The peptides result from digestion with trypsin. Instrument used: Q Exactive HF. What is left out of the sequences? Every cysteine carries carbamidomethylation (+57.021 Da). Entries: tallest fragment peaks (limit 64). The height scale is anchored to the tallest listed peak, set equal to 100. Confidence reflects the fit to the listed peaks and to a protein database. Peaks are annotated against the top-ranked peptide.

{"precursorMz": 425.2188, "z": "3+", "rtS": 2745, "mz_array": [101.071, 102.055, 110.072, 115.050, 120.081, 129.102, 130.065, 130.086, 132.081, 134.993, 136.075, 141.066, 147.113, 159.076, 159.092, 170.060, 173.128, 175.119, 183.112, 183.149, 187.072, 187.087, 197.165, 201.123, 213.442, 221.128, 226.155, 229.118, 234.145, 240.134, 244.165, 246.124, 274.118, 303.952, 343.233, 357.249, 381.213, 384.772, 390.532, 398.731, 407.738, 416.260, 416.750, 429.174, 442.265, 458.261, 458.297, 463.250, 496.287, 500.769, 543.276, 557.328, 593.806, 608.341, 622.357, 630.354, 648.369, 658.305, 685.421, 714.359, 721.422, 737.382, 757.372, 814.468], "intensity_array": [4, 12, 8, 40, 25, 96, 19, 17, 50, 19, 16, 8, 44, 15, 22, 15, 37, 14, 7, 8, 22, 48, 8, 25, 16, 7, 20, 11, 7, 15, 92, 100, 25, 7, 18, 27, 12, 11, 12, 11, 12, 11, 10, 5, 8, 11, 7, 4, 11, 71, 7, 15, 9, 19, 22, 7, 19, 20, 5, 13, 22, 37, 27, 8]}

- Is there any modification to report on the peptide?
  No, none.

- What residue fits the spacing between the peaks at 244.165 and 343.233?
  The gap is 99.068, which matches valine (V), residue mass 99.068.

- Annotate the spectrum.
  y1: 147.113
y2: 244.165
y3: 343.233
y4: 458.261
y5: 557.328
y6: 685.421
y7: 814.468
y7++: 407.738
y9++: 500.769
y10++: 593.806
b2: 274.118
y1-H2O: 129.102
y1-NH3: 130.086
y2-H2O: 226.155
y7-H2O++: 398.731
y8-H2O++: 463.250
a2: 246.124
int. KVDV: 442.265
imm. E: 102.055
imm. W: 159.092

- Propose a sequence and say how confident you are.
  SWGEEKVDVPK
Assignment confidence: very high